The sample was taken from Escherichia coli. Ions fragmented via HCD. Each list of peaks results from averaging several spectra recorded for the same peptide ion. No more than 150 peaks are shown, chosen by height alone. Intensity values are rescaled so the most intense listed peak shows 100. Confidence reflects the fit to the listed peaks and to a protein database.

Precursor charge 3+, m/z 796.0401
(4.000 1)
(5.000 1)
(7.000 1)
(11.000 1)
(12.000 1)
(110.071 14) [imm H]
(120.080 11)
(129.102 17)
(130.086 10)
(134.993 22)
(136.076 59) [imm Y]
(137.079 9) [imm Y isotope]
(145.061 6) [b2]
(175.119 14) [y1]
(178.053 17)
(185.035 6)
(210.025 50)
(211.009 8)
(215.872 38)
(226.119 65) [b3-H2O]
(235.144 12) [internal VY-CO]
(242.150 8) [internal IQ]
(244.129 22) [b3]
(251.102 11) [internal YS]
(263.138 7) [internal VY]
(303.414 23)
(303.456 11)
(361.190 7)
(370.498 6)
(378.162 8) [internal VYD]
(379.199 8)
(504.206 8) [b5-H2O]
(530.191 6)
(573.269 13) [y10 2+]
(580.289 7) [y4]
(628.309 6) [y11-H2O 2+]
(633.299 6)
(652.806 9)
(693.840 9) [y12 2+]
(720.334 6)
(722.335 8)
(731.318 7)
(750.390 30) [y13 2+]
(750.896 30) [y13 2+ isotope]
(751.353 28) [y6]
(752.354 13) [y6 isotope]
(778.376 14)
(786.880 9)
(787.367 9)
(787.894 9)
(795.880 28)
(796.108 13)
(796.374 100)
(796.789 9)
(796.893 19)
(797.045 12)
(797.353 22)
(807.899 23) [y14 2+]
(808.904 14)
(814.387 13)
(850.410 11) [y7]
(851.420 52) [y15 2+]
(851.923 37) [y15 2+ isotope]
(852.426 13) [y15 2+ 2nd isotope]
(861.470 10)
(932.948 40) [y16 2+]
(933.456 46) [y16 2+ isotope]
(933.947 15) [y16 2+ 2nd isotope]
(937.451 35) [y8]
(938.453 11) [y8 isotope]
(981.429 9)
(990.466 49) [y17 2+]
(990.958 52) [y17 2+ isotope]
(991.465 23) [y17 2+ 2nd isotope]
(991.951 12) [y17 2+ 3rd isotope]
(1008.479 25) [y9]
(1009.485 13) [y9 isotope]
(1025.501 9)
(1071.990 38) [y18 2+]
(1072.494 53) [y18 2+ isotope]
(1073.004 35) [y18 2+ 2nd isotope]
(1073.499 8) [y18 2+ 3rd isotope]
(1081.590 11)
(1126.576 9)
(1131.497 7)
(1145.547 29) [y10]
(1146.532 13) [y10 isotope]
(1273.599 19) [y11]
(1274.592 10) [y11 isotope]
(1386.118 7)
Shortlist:
1. GSVYDYSN[+0.9840]LIQHASVGNNQYR [99%]
Chemical formula: C103H152N30O36; Calculated mass: 2385.0986 Da; Bonds covered: 16 of 20; Stretches of unproven order: G1-S2, G16-N17, N18-Y20